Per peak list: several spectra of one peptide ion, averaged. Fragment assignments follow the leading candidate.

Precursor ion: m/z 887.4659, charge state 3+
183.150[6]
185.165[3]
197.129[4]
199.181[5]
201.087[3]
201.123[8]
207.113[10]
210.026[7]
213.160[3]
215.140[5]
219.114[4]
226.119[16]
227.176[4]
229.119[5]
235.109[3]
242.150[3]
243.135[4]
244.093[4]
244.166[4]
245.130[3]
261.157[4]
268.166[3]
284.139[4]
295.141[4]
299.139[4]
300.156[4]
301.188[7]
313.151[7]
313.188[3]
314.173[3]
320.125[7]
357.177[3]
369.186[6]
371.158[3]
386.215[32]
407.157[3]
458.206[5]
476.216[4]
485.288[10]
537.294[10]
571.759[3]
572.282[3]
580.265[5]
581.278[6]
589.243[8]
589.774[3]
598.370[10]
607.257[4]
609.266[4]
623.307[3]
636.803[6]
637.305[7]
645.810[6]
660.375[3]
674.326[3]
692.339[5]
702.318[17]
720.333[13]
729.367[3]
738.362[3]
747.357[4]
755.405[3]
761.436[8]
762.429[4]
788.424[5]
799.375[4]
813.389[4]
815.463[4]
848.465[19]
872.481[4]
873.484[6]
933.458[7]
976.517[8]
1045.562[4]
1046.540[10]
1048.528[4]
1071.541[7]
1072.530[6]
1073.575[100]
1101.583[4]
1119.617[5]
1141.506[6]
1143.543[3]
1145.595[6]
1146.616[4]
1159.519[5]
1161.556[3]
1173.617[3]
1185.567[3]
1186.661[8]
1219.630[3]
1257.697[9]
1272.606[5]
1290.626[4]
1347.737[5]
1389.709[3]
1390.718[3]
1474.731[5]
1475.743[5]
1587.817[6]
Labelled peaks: 386.215 is y4; 485.288 is y5 +V; 598.370 is y6 +I; 761.436 is y7 +Y; 848.465 is y8 +S; 976.517 is y9 +Q; 1073.575 is y10 +P; 537.294 is y10 2+; 1186.661 is y11 +L; 1257.697 is y12 +A; 607.257 is b5; 720.333 is b6 +I; 1290.626 is b11; 645.810 is b11 2+; 1474.731 is b13 +LA; 1587.817 is b14 +L; 369.186 is y4-NH3; 589.243 is b5-H2O; 702.318 is b6-H2O; 799.375 is b7-H2O; 1159.519 is b10-H2O; 580.265 is b10-H2O 2+; 1272.606 is b11-H2O; 636.803 is b11-H2O 2+; 637.305 is b11-NH3 2+; 729.367 is b13-NH3 2+; 692.339 is a6; 185.165 is int IV-CO; 197.129 is int VP; 199.181 is int LL-CO; 201.123 is int SL; 213.160 is int IV; 226.119 is int PQ; 227.176 is int LL; 244.093 is int QD; 284.139 is int PW; 295.141 is int PQS-H2O; 313.151 is int PQS; 458.206 is int PWSS; 476.216 is int PQSY; 762.429 is y7 isotope; 1475.743 is b13 isotope
First choice: EPQDHIPWSSLLALPQSYIVPGGR
Match probability: 0.99
PTMs: none
Formula: C122H186N32O35
Monoisotopic mass: 2659.3758 Da
Backbone bonds with an ion: 12 of 23
Protein: Cytoplasmic trehalase (treF, P62601)
Protein positions: 145-168
Protein's organism: Escherichia coli

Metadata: The sample analysed here came from Escherichia coli. Fragmented by HCD.